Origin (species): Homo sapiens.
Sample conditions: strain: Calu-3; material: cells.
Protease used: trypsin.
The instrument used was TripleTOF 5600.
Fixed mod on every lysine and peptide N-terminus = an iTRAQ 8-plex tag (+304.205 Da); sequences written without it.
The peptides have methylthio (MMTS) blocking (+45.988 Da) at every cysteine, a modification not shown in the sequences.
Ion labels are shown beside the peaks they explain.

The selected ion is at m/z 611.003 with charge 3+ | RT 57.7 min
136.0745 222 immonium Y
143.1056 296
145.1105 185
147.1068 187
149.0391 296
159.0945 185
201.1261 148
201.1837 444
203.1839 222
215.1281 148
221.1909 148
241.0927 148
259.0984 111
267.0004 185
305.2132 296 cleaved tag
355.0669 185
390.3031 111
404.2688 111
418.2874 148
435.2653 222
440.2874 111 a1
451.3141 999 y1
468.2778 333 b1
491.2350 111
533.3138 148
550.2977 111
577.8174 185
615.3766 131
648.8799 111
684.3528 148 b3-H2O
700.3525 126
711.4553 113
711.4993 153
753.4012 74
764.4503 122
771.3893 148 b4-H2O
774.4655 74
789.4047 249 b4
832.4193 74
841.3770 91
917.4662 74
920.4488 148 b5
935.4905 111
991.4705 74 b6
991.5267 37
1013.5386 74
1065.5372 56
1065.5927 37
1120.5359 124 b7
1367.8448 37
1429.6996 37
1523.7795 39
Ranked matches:
1. YFSSMAEFLK	very strong
Modified residues: only the fixed ones; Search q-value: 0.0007; Taxon: Homo sapiens; Precursor neutral mass: 1829.987 Da; Order not fixed by the main ion series: F2-S4, F8-L9